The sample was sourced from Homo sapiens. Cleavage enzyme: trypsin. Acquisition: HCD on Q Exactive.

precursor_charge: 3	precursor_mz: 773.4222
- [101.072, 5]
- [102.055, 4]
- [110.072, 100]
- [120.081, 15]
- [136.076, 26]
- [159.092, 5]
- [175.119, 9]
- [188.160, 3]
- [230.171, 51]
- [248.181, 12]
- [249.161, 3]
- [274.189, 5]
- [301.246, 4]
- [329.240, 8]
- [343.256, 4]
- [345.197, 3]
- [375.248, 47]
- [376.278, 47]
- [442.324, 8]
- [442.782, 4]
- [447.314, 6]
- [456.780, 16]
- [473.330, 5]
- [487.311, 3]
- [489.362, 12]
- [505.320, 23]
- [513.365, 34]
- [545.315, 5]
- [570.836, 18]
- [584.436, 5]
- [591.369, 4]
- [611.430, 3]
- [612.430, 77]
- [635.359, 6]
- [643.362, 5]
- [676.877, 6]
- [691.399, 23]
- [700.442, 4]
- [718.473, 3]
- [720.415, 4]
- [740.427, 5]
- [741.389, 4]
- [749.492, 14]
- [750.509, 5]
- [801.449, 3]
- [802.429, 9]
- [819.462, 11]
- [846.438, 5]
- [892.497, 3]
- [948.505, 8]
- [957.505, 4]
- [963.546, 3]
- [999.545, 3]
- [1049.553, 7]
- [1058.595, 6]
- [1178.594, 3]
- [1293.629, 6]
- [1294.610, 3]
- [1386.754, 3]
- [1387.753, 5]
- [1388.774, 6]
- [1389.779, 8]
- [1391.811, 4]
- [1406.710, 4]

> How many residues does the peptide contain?
Residues: 15.

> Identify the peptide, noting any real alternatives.
[TMT6plex]-VIAVHYLDETEQWEK[TMT6plex]
Match confidence: firm

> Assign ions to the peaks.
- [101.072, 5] [Imm-Q]
- [102.055, 4] [Imm-E]
- [110.072, 100] [Imm-H]
- [120.081, 15] [unassigned]
- [136.076, 26] [Imm-Y]
- [159.092, 5] [Imm-W]
- [175.119, 9] [unassigned]
- [188.160, 3] [unassigned]
- [230.171, 51] [intact tag]
- [248.181, 12] [unassigned]
- [249.161, 3] [unassigned]
- [274.189, 5] [unassigned]
- [301.246, 4] [a1]
- [329.240, 8] [b1]
- [343.256, 4] [unassigned]
- [345.197, 3] [unassigned]
- [375.248, 47] [b5++]
- [376.278, 47] [y1]
- [442.324, 8] [b2]
- [442.782, 4] [unassigned]
- [447.314, 6] [unassigned]
- [456.780, 16] [b6++]
- [473.330, 5] [unassigned]
- [487.311, 3] [y2-H2O]
- [489.362, 12] [unassigned]
- [505.320, 23] [y2]
- [513.365, 34] [b3]
- [545.315, 5] [unassigned]
- [570.836, 18] [b8++]
- [584.436, 5] [a4]
- [591.369, 4] [unassigned]
- [611.430, 3] [unassigned]
- [612.430, 77] [b4]
- [635.359, 6] [b9++]
- [643.362, 5] [unassigned]
- [676.877, 6] [b10-H2O++]
- [691.399, 23] [y3]
- [700.442, 4] [unassigned]
- [718.473, 3] [unassigned]
- [720.415, 4] [unassigned]
- [740.427, 5] [unassigned]
- [741.389, 4] [unassigned]
- [749.492, 14] [b5]
- [750.509, 5] [unassigned]
- [801.449, 3] [y4-H2O]
- [802.429, 9] [y4-NH3]
- [819.462, 11] [y4]
- [846.438, 5] [unassigned]
- [892.497, 3] [unassigned]
- [948.505, 8] [y5]
- [957.505, 4] [unassigned]
- [963.546, 3] [unassigned]
- [999.545, 3] [unassigned]
- [1049.553, 7] [y6]
- [1058.595, 6] [unassigned]
- [1178.594, 3] [y7]
- [1293.629, 6] [y8]
- [1294.610, 3] [unassigned]
- [1386.754, 3] [unassigned]
- [1387.753, 5] [unassigned]
- [1388.774, 6] [unassigned]
- [1389.779, 8] [unassigned]
- [1391.811, 4] [unassigned]
- [1406.710, 4] [y9]

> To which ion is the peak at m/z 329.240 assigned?
m/z 329.240 corresponds to b1, i.e. the first residue (V), charge 1+.

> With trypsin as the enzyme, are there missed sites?
Missed cleavages: none.